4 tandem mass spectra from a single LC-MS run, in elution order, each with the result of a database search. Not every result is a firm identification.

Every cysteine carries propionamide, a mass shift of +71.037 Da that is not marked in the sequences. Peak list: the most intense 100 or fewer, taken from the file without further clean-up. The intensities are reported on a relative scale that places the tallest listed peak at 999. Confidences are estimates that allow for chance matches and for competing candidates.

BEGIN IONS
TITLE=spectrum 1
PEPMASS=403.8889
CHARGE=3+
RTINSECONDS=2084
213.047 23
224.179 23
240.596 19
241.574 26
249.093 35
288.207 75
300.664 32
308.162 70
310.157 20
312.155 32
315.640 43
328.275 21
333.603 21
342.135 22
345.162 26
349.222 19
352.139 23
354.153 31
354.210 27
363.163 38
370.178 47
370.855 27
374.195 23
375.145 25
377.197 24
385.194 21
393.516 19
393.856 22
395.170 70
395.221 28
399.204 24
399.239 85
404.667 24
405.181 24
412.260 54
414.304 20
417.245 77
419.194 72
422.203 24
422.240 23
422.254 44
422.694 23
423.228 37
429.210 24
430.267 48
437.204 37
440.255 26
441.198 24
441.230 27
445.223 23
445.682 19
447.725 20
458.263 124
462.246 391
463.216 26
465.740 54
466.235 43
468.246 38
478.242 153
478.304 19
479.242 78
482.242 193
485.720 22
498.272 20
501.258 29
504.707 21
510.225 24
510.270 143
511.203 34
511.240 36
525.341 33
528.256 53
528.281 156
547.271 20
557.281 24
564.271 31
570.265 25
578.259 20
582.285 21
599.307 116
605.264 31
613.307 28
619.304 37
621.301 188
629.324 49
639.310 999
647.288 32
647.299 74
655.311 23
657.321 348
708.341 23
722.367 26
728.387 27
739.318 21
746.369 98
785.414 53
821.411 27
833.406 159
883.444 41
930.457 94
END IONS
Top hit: no peptide assigned

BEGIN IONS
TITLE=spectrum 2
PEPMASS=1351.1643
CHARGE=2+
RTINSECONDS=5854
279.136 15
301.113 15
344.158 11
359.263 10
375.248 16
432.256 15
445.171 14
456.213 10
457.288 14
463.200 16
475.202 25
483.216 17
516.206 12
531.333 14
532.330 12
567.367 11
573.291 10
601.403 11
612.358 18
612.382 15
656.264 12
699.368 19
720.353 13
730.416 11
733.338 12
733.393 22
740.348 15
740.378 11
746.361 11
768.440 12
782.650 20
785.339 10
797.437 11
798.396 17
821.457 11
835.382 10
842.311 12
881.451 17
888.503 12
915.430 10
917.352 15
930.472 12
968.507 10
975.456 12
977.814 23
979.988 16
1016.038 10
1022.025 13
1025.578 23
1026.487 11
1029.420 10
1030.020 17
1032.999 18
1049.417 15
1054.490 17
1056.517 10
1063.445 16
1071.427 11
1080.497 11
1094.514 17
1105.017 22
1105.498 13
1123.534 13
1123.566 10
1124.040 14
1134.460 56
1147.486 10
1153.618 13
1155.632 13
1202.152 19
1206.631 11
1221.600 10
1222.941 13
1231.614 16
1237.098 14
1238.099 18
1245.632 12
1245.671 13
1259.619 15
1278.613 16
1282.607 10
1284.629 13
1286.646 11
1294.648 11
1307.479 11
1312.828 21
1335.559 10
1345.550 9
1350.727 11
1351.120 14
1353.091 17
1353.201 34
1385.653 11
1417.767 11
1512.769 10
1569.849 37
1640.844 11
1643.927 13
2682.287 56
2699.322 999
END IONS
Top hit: no confident match

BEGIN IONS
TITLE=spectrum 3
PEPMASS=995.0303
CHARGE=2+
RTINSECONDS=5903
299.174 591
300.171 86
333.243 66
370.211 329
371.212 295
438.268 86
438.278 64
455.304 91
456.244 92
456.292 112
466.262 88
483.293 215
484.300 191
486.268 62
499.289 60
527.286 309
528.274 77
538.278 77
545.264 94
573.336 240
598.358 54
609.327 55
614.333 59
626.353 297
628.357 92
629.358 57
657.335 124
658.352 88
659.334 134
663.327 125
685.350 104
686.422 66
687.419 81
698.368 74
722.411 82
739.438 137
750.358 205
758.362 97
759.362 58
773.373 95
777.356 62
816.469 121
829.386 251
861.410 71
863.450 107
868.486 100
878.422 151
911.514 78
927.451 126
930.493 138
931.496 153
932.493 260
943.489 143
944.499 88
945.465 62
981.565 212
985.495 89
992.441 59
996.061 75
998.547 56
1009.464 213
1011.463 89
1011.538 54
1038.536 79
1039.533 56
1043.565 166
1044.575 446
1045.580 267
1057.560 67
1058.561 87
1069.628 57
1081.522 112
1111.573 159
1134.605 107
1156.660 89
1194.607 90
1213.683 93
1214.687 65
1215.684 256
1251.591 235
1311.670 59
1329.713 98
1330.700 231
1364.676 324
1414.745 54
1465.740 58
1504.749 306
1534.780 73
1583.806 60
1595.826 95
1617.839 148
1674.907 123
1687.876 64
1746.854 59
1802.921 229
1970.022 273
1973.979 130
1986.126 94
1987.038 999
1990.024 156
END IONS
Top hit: no confident match

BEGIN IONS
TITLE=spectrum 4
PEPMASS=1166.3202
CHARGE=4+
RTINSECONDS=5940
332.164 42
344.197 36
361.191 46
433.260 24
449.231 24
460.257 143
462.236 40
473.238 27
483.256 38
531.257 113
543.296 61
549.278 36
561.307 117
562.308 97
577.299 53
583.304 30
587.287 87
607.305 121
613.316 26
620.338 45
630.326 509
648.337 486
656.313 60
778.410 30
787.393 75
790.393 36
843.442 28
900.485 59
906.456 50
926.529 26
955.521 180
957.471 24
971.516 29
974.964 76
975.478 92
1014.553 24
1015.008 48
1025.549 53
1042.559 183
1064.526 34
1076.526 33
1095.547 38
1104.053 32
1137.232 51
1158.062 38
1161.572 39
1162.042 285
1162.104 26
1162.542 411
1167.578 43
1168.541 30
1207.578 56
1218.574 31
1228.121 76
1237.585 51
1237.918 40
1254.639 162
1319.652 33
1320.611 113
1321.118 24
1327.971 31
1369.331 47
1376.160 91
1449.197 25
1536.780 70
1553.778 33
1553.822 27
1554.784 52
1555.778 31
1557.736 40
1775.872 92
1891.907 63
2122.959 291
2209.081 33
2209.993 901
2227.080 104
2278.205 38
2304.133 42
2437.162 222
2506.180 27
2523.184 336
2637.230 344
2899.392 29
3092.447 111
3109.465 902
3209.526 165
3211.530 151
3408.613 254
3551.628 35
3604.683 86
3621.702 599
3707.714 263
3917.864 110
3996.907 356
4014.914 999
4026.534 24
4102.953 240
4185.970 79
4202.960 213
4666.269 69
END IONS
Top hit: not identified

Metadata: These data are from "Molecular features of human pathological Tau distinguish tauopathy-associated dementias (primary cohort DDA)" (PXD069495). This sample is of Homo sapiens origin. enzyme=trypsin. The experiment used timsTOF Pro as its mass spectrometer.